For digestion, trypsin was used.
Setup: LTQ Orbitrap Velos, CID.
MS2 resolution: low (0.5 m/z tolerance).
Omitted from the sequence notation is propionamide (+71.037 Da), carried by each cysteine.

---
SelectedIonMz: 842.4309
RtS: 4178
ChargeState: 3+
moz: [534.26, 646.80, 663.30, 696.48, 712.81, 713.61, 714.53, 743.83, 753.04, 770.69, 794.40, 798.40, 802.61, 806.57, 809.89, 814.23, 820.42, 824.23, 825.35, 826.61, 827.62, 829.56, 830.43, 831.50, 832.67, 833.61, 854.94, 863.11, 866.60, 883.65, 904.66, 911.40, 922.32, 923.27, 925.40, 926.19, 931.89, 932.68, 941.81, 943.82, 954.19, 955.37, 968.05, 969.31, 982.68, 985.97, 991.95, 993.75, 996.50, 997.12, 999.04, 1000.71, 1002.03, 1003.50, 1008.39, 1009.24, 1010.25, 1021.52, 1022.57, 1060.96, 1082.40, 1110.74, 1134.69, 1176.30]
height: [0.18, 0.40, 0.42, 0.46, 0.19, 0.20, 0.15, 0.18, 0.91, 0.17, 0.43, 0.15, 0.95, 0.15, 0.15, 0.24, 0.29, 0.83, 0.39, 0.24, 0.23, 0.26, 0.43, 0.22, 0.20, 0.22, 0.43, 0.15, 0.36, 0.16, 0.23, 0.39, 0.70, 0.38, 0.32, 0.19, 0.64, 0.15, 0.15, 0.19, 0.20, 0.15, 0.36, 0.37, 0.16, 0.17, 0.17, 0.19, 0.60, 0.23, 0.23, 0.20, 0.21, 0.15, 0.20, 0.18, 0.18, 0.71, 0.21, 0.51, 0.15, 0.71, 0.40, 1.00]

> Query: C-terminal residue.
Arginine (R)

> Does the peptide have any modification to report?
Modifications to report: none.

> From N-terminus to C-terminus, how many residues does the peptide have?
The peptide is 23 residues long.

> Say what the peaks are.
y4	534.26
y5 +E	663.30
y6 +M	794.40
y7 +Q	922.32
y8 +V	1021.52
y9 +L	1134.69
b13++	646.80
b14++ +V	696.48
b15++ +L	753.04
b16++ +V	802.61
b17++ +Q	866.60
b18++ +M	931.89
b19++ +E	996.50
b20++ +E	1060.96
b21++ +V	1110.74
b22++ +M	1176.30
y8-H2O	1003.50
y7 iso1	923.27
y8 iso1	1022.57

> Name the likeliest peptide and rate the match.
{"SRPVAAVGPEEQAVLVQMEEVMR": 0.99}